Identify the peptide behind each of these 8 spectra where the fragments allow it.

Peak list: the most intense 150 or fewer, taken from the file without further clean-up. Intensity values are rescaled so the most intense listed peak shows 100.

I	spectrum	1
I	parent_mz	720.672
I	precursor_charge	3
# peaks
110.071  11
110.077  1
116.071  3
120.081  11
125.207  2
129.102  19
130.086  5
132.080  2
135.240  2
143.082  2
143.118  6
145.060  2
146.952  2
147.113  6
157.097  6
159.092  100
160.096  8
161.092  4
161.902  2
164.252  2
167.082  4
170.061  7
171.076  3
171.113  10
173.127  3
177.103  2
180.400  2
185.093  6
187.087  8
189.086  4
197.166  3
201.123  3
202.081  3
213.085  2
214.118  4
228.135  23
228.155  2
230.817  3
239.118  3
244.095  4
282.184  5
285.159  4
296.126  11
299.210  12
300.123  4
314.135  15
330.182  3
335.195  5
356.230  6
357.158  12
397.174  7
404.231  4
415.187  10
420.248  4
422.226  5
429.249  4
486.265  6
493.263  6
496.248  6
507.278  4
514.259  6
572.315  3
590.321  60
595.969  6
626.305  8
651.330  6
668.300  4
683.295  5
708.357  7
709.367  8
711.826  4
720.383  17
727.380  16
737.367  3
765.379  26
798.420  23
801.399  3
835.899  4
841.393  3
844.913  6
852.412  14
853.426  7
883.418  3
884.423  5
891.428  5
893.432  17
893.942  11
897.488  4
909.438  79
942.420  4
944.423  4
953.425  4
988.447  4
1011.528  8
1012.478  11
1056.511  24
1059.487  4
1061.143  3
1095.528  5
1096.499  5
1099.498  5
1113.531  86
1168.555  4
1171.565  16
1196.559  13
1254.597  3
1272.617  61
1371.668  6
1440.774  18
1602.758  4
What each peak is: -
Peptide: unknown

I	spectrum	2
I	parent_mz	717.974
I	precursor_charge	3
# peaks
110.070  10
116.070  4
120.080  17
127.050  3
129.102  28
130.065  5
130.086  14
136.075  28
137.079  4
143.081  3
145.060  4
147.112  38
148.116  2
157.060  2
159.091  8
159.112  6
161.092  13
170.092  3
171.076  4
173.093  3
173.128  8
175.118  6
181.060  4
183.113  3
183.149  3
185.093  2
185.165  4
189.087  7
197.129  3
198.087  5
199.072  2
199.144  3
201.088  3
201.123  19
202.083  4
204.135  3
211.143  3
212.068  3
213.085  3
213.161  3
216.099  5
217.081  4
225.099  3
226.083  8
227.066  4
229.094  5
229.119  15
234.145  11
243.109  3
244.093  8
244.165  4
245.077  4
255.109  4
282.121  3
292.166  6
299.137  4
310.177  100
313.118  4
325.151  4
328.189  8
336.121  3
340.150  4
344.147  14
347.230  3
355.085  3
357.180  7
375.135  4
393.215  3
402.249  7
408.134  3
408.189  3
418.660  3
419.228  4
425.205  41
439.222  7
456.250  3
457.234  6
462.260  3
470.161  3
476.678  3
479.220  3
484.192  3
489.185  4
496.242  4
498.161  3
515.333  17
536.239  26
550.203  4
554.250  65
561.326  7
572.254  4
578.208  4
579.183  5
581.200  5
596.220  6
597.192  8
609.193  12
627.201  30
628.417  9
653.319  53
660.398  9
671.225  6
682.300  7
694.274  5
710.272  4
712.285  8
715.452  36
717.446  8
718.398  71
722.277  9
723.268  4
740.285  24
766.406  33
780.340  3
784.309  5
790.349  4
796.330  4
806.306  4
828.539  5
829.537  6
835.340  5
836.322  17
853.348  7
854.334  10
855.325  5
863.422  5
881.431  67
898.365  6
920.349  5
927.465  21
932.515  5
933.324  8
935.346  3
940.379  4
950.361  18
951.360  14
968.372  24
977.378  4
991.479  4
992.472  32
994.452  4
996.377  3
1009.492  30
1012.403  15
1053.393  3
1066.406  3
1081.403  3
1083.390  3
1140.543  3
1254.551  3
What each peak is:
mz,ion
147.112,y1 +K
310.177,y2 +Y
425.205,y3 +D
554.250,y4 +E
653.319,y5 +V
766.406,y6 +L
881.431,y7 +D
1009.492,y8 +Q
1140.543,y9 +M
189.087,b2 +TS
671.225,b6
784.309,b7 +L
898.365,b8 +N
1012.403,b9 +N
129.102,y1-18
130.086,y1-17
292.166,y2-18
536.239,y4-18
863.422,y7-18
991.479,y8-18
992.472,y8-17
496.242,y8-18(2+)
171.076,b2-18
299.137,b3-18
161.092,a2
185.165,LV-28 internal
198.087,SQ-18 internal
201.123,DL-28 internal
202.083,NS internal
213.161,LV internal
216.099,SQ internal
227.066,ED-18 internal
229.094,NN internal
229.119,DL internal
243.109,QN internal
244.093,QD internal
245.077,ED internal
328.189,DLV internal
344.147,VED internal
355.085,NSE(+23.96) internal
357.180,QDL internal
375.135,MQD internal
456.250,QDLV internal
457.234,DLVE internal
136.075,imm Y
137.079,imm Y+i
148.116,y1+i
Peptide: TSQNSELNNMQDLVEDYK with an aluminium ion in place of three protons (+23.958 Da); the site is not settled
How sure: probable, 90%

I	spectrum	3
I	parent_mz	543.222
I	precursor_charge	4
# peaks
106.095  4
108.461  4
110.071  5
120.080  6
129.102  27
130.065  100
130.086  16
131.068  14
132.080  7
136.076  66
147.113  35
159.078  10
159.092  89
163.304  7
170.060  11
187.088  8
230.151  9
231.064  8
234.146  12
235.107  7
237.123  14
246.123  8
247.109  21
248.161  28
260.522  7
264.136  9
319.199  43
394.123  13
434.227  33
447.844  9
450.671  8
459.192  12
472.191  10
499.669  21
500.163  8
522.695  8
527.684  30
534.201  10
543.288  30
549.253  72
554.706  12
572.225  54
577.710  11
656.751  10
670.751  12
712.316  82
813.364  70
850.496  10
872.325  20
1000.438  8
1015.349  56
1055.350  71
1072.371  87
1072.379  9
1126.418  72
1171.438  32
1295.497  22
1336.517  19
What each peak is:
mz,ion
147.113,y1 +K
248.161,y2 +T
319.199,y3 +A
434.227,y4 +D
549.253,y5 +D
712.316,y6 +Y
813.364,y7 +T
1015.349,b9
1072.371,b10 +G
1171.438,b11 +V
129.102,y1-18
130.086,y1-17
230.151,y2-18
1055.350,b10-17
264.136,a2
231.064,DD internal
235.107,YA internal
394.123,YDD internal
136.076,imm Y
159.092,imm W
Peptide: QYANDNGVDGVWTYDDATK with a calcium ion in place of two protons (+37.947 Da) (unlocalised)
How sure: probable, 90%

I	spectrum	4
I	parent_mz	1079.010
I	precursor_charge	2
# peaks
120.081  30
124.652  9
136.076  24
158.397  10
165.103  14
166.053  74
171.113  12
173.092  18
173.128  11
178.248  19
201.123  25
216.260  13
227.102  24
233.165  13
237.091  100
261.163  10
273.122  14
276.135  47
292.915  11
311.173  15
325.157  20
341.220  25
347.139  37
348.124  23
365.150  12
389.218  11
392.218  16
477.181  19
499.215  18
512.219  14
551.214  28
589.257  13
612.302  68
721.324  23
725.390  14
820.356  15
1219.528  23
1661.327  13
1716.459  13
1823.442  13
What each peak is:
mz,ion
166.053,y1 +M(+15.99)
237.091,y2 +A
365.150,y3 +Q
512.219,y4 +F
171.113,b2 +AV
721.324,b7
1219.528,b12
173.092,y2-64
347.139,y3-18
348.124,y3-17
311.173,b4-18
589.257,b6-17
273.122,TGN internal
341.220,NII internal
389.218,LFQ internal
499.215,PETGN internal
612.302,PETGNI internal
120.081,imm F
136.076,imm Y
Peptide: AVTGYNDPETGNIISLFQAM(+15.99)
How sure: probable, 90%
Modified residues: oxidation on M20; Chemical formula: C94H145N23O33S; Bonds covered: 7 of 19

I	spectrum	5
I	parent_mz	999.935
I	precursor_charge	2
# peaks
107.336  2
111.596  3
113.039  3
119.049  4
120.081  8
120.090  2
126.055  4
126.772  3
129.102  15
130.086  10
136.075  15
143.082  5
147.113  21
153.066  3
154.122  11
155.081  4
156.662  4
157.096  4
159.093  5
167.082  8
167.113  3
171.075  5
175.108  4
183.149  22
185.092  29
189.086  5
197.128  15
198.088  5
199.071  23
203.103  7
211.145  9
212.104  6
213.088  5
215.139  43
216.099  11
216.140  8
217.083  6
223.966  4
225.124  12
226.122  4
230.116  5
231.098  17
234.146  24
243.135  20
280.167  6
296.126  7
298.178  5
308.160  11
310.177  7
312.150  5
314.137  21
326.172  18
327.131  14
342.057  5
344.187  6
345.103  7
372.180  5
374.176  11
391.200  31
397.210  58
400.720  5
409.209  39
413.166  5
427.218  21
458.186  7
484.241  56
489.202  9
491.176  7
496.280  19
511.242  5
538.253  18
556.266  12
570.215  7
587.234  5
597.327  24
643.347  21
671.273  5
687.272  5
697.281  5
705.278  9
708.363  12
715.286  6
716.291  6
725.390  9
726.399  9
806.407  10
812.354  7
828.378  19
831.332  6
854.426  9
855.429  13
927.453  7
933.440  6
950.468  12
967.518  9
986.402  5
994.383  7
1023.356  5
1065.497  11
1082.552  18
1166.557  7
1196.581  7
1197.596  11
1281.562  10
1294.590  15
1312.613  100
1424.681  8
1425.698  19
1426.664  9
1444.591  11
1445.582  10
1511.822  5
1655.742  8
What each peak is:
mz,ion
147.113,y1 +K
234.146,y2 +S
397.210,y3 +Y
217.083,b2 +ES
129.102,y1-18
130.086,y1-17
199.071,b2-18
671.273,b12-18(2+)
189.086,a2
136.075,imm Y
Peptide: ESHM(+15.99)VDDASEELKN(+0.98)YSK
How sure: unlikely, 25%

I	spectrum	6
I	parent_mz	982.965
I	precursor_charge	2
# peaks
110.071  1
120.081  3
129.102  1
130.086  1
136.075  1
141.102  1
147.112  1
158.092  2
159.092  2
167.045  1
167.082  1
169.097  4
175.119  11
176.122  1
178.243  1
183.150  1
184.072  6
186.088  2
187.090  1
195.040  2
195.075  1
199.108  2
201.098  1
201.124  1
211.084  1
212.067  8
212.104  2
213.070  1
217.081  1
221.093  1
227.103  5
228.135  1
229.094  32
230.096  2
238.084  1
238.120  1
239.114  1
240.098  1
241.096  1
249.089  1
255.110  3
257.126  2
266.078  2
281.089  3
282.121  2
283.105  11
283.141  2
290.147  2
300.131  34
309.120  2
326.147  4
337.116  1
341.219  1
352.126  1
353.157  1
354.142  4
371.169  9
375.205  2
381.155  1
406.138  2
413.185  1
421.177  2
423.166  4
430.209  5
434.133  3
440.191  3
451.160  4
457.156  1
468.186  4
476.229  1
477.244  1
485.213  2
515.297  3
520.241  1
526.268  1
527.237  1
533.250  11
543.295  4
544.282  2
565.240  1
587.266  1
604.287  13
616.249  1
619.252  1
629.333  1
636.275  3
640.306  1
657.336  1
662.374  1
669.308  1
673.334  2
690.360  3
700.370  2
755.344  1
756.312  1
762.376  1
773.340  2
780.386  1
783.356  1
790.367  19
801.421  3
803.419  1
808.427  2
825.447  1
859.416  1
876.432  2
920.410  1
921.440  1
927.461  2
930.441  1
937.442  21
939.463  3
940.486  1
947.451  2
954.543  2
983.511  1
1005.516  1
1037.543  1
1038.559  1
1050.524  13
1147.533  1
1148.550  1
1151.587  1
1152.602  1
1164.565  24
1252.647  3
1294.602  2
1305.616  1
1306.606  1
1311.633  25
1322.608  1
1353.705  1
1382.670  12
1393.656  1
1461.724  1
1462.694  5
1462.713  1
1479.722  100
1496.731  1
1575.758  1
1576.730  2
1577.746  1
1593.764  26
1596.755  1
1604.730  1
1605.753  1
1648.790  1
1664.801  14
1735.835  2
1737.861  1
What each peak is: -
Peptide: not identified

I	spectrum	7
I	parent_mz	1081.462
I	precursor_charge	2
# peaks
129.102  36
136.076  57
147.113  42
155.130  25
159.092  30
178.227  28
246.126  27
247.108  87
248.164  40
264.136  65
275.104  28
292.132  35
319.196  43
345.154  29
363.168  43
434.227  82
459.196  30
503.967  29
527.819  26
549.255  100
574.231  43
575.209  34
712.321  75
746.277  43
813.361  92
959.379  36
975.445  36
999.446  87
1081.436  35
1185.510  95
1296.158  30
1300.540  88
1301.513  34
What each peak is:
mz,ion
975.445,y9
1185.510,b10
1300.540,b11 +D
136.076,imm Y
Peptide: DGYGRDRDYSDHPSGGSYR as its M+2 isotope
How sure: possible, 45%
Alternatives: KADSSSSEEESSSSEEEKTK as its M+1 isotope, unlikely, 10%
Another sequence also explains some of the peaks.

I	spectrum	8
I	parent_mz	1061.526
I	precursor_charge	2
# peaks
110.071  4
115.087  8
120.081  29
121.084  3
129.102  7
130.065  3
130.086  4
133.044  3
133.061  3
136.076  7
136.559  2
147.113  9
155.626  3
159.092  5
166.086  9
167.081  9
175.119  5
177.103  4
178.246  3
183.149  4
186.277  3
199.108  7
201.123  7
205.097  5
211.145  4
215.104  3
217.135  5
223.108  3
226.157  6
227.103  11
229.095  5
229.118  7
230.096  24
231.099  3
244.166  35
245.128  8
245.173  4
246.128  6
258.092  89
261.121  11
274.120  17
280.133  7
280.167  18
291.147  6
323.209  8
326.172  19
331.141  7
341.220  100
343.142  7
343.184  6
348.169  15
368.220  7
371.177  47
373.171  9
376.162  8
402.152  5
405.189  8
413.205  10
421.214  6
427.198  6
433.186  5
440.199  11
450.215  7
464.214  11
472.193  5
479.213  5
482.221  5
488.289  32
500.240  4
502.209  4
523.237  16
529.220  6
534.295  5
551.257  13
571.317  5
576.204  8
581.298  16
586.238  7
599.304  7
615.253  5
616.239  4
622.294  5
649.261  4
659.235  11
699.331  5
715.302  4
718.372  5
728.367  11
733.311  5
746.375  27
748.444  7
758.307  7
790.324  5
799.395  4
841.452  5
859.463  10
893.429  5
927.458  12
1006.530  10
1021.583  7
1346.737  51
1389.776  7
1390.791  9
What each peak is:
mz,ion
147.113,y1 +K
244.166,y2 +P
129.102,y1-18
130.086,y1-17
226.157,y2-18
110.071,imm H
159.092,imm W
245.173,y2+i
Peptide: QPWHGKAMQRASEAGATAPK
How sure: unlikely, 35%

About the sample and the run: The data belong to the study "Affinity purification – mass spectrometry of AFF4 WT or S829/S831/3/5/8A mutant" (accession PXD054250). Sample origin: Homo sapiens. The proteins had been digested by trypsin. The mass spectrometer used for acquisition was Orbitrap Fusion Lumos. These are deconvoluted peaks, so an ion of higher charge, the precursor included, can appear at its 1+ m/z.